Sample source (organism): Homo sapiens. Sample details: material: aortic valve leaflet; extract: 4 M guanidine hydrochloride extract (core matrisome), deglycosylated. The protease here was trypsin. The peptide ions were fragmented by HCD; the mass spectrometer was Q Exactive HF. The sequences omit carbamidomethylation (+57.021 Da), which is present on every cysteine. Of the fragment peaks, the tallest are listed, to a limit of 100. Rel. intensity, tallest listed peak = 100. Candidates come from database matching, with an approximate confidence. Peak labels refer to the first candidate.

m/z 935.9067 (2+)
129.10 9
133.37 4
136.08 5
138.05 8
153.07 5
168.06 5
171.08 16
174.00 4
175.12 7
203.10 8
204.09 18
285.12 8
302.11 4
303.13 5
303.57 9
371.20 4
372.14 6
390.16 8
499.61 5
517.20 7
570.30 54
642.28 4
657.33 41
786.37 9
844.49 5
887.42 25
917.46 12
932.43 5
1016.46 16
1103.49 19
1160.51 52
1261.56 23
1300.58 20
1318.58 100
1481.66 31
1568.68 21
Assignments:
immonium Y	136.08
y2	203.10
b4-18	285.12
b4	303.13
b5-18	372.14
b5	390.16
y5	570.30
y6	657.33
y7	786.37
y8	887.42
y9	1016.46
y10	1103.49
y11	1160.51
y12	1261.56
y13-18	1300.58
y13	1318.58
y14	1481.66
y15	1568.68
Top hit: GGSTSYGTGSETESPRNPS
Est. probability: 99%
Modified residues: none
Monoisotopic mass: 1869.7977 Da
Precursor error: +0.6 ppm
Cleavages seen: 12 of 18
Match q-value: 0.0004
From protein: Fibrinogen alpha chain (FGA, P02671)
Residues: 272-290
Species: Homo sapiens
Neutral mass: 1869.799 Da
Stretches of unproven order: G1-T4, P15-N17, P18-S19